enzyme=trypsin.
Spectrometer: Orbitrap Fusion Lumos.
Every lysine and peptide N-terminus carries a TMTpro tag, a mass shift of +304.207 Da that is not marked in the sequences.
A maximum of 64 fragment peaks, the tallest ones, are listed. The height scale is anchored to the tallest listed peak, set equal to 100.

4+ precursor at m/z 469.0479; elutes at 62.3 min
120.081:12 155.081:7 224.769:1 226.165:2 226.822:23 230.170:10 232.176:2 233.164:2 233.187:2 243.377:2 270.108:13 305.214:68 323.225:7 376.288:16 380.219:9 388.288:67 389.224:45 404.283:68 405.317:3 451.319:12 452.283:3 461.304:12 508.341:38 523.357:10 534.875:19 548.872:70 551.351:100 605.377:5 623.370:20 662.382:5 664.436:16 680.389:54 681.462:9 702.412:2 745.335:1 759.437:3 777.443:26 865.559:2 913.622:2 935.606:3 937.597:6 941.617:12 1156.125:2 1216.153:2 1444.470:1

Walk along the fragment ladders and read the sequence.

The precursor's neutral mass is 1872.162 Da, given m/z 469.0479 and charge 4+.

y ladder as read from the C-terminus, with water plus a proton (19.018) as the base:
y1 451.319: +432.301 = K(+304.21)
y2 508.341: +57.022 = G
y3 623.370: +115.029 = a mass that would fit D
y4 680.389: +57.019 = G
y5 777.443: +97.054 = P
MH+ exceeds the last y ion by 1095.73, corresponding to an unresolved gap

The b series goes from the N-terminus, and its starting value is a proton (1.007):
b1 404.283: +403.276 = V with the terminal +304.21
b2 551.351: +147.068 = F
b3 664.436: +113.085 = L/I

Joining the ladders at b 664.436 and y 777.443: 432.30 = K(+304.21)

That gives VFLKPG{115.029}GK; these steps do not settle the rest. Any L could be I.

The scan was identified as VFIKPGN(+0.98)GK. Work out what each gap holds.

N(+0.98) weighs 115.027, for the gap of 115.029.
Its calculated mass is 1872.165 Da, and the precursor gives 1872.162.

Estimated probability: 0.99
Ion assignments:
- 120.081: imm. F
- 155.081: int. PG
- 226.165: y(1)^2+
- 270.108: int. PGN(+0.98)
- 305.214: whole tag
- 376.288: a(1)
- 389.224: y(5)^2+
- 404.283: b(1)
- 451.319: y(1)
- 508.341: y(2)
- 523.357: a(2)
- 548.872: b(4)^2+
- 551.351: b(2)
- 605.377: y(6)^2+
- 623.370: y(3)
- 662.382: y(4)-18
- 664.436: b(3)
- 680.389: y(4)
- 702.412: int. KPGN(+0.98)
- 777.443: y(5)